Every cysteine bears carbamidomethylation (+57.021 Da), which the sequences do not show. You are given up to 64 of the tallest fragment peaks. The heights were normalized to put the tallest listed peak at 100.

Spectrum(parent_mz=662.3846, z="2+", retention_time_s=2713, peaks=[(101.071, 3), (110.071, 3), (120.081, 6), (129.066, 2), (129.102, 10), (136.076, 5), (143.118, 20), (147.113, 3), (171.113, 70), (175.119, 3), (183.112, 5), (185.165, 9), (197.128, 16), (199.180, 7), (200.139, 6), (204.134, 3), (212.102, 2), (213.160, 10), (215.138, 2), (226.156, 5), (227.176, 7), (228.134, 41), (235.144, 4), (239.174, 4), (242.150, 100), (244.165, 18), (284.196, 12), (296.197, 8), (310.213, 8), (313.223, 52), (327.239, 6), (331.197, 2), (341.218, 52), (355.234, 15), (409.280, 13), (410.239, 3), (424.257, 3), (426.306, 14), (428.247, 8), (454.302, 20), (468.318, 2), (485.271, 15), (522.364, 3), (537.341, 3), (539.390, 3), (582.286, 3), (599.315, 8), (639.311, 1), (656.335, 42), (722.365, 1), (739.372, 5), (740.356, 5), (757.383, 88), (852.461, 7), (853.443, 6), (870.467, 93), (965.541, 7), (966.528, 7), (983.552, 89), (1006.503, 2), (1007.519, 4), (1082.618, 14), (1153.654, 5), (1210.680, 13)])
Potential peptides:
1) IGAVLLTGNGPSPK | 0.99
Molecular formula: C59H102N16O18
Monoisotopic mass: 1322.7558 Da
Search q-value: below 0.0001
Peaks accounted for:
* 101.071 = internal-GA-CO
* 129.066 = internal-GA
* 129.102 = y1-H2O
* 143.118 = a2
* 147.113 = y1
* 171.113 = b2
* 185.165 = internal-VL-CO
* 197.128 = internal-LT-H2O
* 199.180 = internal-LL-CO
* 213.160 = internal-VL
* 215.138 = internal-LT
* 226.156 = y2-H2O
* 227.176 = internal-LL
* 228.134 = internal-GAV
* 242.150 = b3
* 244.165 = y2
* 284.196 = internal-AVL
* 313.223 = a4
* 331.197 = y3
* 341.218 = b4
* 410.239 = y4-H2O
* 426.306 = a5
* 428.247 = y4
* 454.302 = b5
* 485.271 = y5
* 582.286 = y6-NH3
* 599.315 = y6
* 639.311 = y7-NH3
* 656.335 = y7
* 739.372 = y8-H2O
* 740.356 = y8-NH3
* 757.383 = y8
* 852.461 = y9-H2O
* 853.443 = y9-NH3
* 870.467 = y9
* 965.541 = y10-H2O
* 966.528 = y10-NH3
* 983.552 = y10
* 1082.618 = y11
* 1153.654 = y12
* 1210.680 = y13

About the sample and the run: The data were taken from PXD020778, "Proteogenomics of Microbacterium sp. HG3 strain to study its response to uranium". Organism: Microbacterium sp. Conditions of this sample: strain: HG3. The protease used was trypsin. Tandem mass spectra were obtained on Q Exactive HF.